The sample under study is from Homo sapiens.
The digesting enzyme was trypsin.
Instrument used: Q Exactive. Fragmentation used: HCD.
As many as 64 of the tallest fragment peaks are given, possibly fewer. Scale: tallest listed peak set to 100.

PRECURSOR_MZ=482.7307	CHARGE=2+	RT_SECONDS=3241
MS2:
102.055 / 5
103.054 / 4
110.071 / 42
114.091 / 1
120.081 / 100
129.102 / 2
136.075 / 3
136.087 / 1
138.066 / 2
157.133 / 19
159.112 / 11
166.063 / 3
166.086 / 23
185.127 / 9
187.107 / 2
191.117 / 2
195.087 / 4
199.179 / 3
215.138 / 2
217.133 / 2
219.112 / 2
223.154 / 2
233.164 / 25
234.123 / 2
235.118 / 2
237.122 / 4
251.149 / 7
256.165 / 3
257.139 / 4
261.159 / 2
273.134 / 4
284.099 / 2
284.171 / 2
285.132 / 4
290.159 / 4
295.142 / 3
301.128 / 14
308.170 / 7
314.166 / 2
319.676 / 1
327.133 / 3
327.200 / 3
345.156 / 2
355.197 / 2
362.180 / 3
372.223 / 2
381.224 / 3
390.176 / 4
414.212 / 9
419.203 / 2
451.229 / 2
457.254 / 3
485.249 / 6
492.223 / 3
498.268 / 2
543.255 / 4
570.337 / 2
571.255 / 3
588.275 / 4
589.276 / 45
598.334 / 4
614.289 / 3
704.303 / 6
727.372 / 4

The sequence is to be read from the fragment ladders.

The neutral mass is 963.447 Da for the 2+ precursor at m/z 482.7307.

y ladder (C-terminus first), start = water + proton (19.018):
y1 185.127: +166.109 = R(+10.01)
y2 345.156: +160.029 = C(+57.02)
y3 492.223: +147.067 = F
y4 589.276: +97.053 = P
y5 704.303: +115.027 = D
Subtracting the last y ion from MH+: 260.15 = possibly F + L/I

So far the sequence reads <gap 260.15>DPFC[Carbamidomethyl]R[Label:13C(6)15N(4)], with masses in place of the unread parts.

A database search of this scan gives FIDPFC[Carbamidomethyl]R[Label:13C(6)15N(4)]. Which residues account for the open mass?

260.15: FI, 260.152 by calculation
Whole peptide: calculated 963.451 Da, measured 963.447.

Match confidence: very likely, 95%
Peak identities:
120.081 → imm F
185.127 → y1
233.164 → a2
261.159 → b2
295.142 → y4++
345.156 → y2
492.223 → y3
589.276 → y4
704.303 → y5